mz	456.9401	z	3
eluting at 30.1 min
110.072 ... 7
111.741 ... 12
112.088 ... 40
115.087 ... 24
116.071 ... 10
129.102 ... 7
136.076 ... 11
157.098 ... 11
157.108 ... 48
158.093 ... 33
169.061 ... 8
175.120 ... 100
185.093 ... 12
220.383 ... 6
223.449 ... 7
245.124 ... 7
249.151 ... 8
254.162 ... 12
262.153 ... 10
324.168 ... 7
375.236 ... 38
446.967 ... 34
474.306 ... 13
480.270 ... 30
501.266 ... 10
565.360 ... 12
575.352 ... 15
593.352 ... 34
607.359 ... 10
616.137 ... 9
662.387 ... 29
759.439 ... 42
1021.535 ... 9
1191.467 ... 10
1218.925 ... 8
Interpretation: RPSRIPSTVLSR
Estimated confidence: confident
Alternatives: none
Formula: C58H105N21O17
Theoretical neutral mass: 1367.7997 Da
Mass error: -0.9 ppm
Intensity explained: 72%
Bond coverage: 9 of 11
Protein's organism: Homo sapiens
Precursor neutral mass: 1367.798 Da
Stretches of unproven order: R1-P2, S3-R4
Interpreted peaks:
- 175.120: y1
- 157.108: y1-H2O
- 759.439: y7
- 112.088: R-NH3 immonium
- 375.236: y3
- 593.352: b5-NH3
- 158.093: y1-NH3
- 480.270: b4-NH3
- 662.387: y6
- 575.352: y5
- 474.306: y4
- 254.162: b2
- 185.093: int PS
- 157.098: int PS-CO
- 262.153: y2
- 249.151: b4²⁺
- 324.168: b3-NH3
- 245.124: y2-NH3

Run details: The specimen is from Homo sapiens. Enzyme used for proteolysis: trypsin. The experiment used HCD for fragmentation.